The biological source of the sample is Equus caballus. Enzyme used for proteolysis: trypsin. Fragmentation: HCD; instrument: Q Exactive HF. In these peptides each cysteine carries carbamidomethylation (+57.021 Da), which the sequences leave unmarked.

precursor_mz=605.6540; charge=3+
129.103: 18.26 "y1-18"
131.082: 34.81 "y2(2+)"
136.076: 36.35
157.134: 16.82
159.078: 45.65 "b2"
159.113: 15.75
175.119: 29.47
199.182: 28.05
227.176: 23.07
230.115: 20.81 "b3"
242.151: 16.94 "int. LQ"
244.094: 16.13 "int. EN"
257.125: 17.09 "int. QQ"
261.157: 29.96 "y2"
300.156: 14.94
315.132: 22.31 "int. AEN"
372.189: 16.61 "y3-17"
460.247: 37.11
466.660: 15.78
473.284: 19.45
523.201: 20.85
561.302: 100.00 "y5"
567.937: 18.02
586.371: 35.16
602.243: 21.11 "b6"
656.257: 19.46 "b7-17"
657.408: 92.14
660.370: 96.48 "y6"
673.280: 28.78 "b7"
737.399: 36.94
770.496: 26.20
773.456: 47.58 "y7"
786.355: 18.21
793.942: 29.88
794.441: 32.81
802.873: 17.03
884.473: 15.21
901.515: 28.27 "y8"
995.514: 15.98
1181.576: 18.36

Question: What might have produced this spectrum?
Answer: SAAENEALQQLVTAQNK (very likely, 90%)

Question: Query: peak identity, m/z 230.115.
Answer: Identity of m/z 230.115: b3 - the first 3 residues (SAA), charge 1+.

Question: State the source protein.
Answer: Surfactant protein D (SFTPD, A0A9L0SW71), residues 293 to 309.

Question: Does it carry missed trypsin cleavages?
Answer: No, none.

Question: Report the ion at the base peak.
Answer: The peak at m/z 561.302 belongs to y5, i.e. the last 5 residues (TAQNK), charge 1+.